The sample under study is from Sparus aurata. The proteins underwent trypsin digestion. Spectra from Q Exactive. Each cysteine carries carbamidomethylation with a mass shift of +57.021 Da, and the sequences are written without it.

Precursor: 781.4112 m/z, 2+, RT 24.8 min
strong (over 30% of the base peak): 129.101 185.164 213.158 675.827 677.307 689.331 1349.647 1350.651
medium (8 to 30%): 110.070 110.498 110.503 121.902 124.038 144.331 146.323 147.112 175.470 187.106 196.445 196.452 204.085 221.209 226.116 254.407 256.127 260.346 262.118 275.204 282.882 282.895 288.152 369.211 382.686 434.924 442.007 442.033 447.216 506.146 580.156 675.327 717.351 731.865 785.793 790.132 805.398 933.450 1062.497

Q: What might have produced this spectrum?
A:
  VISSIEQKTEGNEK: 0.90

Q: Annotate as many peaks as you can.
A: y1-H2O at 129.10; y1 at 147.11; a2 at 185.16; b2 at 213.16; internal ISS at 288.15; b4-H2O at 369.21; y4 at 447.22; y12++ at 675.33; y6 at 677.31; y13++ at 731.87; y7 at 805.40; y8 at 933.45; y9 at 1062.50; y12 at 1349.65; y12 M+1 at 1350.65

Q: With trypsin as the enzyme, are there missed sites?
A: 1 found, after K8.

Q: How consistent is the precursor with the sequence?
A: theoretical_mz=781.4070; error=+5.3 ppm.

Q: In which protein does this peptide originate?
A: Tyrosine 3-monooxygenase/tryptophan 5-monooxygenase activation protein beta (YWHAB, A0A671UQC4), residues 61 to 74.

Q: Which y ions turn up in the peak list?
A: y1, y4, y6, y7, y8, y9, y12 and y13.